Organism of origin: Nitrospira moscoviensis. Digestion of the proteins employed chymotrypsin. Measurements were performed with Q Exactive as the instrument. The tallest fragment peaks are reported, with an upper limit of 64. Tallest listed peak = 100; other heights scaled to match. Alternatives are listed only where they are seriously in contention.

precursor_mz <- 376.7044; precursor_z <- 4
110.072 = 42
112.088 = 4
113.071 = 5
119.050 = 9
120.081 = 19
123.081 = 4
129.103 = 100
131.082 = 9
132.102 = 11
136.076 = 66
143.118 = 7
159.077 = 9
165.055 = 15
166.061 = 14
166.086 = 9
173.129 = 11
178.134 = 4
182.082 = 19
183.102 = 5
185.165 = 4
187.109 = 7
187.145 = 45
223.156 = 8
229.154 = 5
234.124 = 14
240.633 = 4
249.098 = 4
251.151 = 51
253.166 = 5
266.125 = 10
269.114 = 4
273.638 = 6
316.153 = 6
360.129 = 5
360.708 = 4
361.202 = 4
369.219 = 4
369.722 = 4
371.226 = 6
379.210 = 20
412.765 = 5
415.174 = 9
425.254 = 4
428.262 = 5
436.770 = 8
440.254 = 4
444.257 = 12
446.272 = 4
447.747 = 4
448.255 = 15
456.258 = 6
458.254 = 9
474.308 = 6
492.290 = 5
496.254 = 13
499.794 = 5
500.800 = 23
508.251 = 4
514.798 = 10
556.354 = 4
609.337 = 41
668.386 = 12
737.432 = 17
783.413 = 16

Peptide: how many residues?
A total of 13 residues.

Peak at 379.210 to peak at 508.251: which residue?
The gap equals 129.041 and corresponds to glutamate (E), which has a residue mass of 129.043.

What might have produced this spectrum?
LHQETGTKLRASY
Reliability: 99%

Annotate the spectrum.
110.072 (imm(H)), 112.088 (imm(R-NH3)), 136.076 (imm(Y)), 182.082 (y1), 223.156 (a2), 251.151 (b2), 269.114 (y2), 360.708 (y6-NH3²⁺), 361.202 (b3-H2O), 369.219 (y6²⁺), 379.210 (b3), 428.262 (internal LRAS), 448.255 (y8²⁺), 496.254 (y4), 508.251 (b4), 609.337 (y5), 737.432 (y6)

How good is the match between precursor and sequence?
Theoretical m/z = 376.7033, thus error = +2.9 ppm.

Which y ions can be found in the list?
y1, y2, y4, y5, y6 and y8.

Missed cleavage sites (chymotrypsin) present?
2, namely after L1 and L9.